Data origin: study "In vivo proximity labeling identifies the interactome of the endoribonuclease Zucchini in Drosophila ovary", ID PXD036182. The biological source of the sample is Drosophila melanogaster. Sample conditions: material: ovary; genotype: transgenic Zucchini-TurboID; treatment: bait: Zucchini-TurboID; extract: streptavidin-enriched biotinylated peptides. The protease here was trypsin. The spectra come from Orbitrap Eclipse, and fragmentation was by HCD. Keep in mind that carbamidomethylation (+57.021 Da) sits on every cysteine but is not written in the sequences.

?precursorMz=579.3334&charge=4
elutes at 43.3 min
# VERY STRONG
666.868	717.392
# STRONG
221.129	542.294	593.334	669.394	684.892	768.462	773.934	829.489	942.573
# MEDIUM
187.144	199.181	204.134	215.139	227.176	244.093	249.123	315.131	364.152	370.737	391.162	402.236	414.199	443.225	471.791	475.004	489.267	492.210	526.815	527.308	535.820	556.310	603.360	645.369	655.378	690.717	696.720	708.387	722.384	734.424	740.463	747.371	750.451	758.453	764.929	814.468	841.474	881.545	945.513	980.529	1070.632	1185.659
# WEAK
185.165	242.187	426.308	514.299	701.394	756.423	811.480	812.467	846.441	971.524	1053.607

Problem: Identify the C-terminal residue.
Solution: K = lysine.

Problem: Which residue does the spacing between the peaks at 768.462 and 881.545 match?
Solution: Here the gap is 113.083, a match for leucine or isoleucine (L/I) with its residue mass of 113.084.

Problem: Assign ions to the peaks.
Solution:
ion	m/z
y2	204.134
y4	402.236
y5	489.267
y6	645.369
y7	758.453
y8	829.489
y9	942.573
y9^2+	471.791
y10	1070.632
y10^2+	535.820
y11	1185.659
y11^2+	593.334
y12^2+	666.868
y13^2+	717.392
y14^2+	773.934
y19^2+	980.529
y20^3+	696.720
b2	227.176
b4	426.308
b7	669.394
b8	768.462
b9	881.545
y8-18	811.480
y8-17	812.467
y10-17	1053.607
y10-18^2+	526.815
y10-17^2+	527.308
y13-18^2+	708.387
y14-18^2+	764.929
y15-18^2+	814.468
y19-18^2+	971.524
b8-18	750.451
a2	199.181
a8	740.463
int LT-28	187.144
int LT	215.139
int TF-28	221.129
int LK	242.187
int DQ	244.093
int TF	249.123
int AGGE	315.131
int TFD	364.152
int FDQ	391.162
int TFDQ	492.210

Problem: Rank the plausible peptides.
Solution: ILKAGGEVLTFDQLALRSPTGK - high, 99%